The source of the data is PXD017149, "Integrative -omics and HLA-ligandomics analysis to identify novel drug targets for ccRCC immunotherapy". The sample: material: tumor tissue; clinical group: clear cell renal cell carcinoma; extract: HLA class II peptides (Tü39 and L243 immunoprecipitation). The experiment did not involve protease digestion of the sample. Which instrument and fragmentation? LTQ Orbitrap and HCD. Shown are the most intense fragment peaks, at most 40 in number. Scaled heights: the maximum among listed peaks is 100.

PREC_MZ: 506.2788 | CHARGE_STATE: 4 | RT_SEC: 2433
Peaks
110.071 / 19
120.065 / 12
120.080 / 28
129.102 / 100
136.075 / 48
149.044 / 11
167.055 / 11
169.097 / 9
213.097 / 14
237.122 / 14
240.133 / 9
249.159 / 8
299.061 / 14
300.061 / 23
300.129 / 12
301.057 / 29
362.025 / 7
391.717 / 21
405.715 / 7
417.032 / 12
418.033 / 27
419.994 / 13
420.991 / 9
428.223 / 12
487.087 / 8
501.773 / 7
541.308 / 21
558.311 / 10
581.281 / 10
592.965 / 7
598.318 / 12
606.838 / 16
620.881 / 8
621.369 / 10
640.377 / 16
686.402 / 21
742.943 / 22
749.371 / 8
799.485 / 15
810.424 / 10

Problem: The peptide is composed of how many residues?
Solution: Its length is 17 residues.

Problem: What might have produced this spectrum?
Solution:
* TKNRYFPAFEKVLKSHG: high

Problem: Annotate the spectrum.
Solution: 136.075 immonium Y | 120.080 immonium F | 541.308 y5 | 110.071 immonium H | 606.838 y11 2+ | 640.377 y6 | 213.097 y2 | 428.223 y4 | 300.129 y3 | 598.318 y15 3+ | 810.424 b6 | 581.281 internal NRYF | 558.311 y10 2+ | 405.715 b6 2+ | 501.773 p-H2O 4+

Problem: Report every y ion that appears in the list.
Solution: y2, y3, y4, y5, y6, y10, y11 and y15.

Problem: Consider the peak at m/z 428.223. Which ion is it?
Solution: The signal at m/z 428.223 corresponds to y4, namely the last 4 residues (KSHG), charge 1+.

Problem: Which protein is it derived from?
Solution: Glutathione S-transferase A2 (GSTA2, P09210), residues 128 to 144.